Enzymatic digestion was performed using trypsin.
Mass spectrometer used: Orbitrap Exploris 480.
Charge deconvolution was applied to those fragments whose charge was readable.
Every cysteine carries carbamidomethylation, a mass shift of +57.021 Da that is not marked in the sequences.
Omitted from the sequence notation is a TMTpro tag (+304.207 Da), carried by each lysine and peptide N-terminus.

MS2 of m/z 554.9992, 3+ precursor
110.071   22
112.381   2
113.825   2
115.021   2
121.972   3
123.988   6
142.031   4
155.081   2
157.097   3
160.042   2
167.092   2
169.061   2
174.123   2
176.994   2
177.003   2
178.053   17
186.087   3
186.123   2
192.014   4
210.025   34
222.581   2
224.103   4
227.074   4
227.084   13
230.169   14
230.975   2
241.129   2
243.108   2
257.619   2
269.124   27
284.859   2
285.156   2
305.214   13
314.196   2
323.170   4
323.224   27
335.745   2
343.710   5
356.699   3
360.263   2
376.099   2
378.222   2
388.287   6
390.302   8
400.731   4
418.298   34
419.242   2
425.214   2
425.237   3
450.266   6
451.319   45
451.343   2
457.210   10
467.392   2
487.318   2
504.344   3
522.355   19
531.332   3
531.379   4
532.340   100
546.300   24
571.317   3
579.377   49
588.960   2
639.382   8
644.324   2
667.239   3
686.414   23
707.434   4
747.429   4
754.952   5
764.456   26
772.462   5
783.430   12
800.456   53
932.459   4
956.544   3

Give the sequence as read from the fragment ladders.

A precursor at m/z 554.9992 with charge 3+ means a neutral mass of 1661.976 Da.

y ions read from the C-terminal end; the starting point is water plus a proton (19.018):
y1 451.319: +432.301 = K(+304.21)
y2 522.355: +71.036 = A
y3 579.377: +57.022 = G
y4 707.434: +128.057 = Q
y5 764.456: +57.022 = G
Gap between the last y ion and the whole peptide (MH+): 898.53 = unidentified residues

Reading the b ions from the N-terminus, with a proton (1.007) as the start:
b1 418.298: +417.291 = L/I with the terminal +304.21
b2 532.340: +114.042 = N
b4 686.414: +154.074 = perhaps G + P (order unknown)
b5 800.456: +114.042 = N
b ion 956.544: +156.088 = perhaps R, or G + V (order unknown)

From b 800.456, y 764.456 and the neutral mass: 99.08 = V

So far the sequence reads LN[154.074]NVGQGAK, with masses in place of the unread parts. L stands for leucine or isoleucine, which have the same mass.

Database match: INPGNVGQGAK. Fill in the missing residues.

Gap 154.074 -> PG (154.074)
The whole peptide comes to 1661.971 Da, against 1661.976 measured.

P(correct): 0.99
Peak identities:
m/z 155.081: internal-PG
m/z 157.097: internal-VG
m/z 186.087: internal-GQ
m/z 243.108: internal-GQG
m/z 269.124: internal-NPG
m/z 285.156: internal-VGQ
m/z 305.214: tag ion
m/z 390.302: a1
m/z 418.298: b1
m/z 425.214: internal-PGNVG
m/z 451.319: y1
m/z 504.344: a2
m/z 522.355: y2
m/z 532.340: b2
m/z 579.377: y3
m/z 686.414: b4
m/z 707.434: y4
m/z 747.429: y5-NH3
m/z 764.456: y5
m/z 772.462: a5
m/z 783.430: b5-NH3
m/z 800.456: b5
m/z 956.544: b7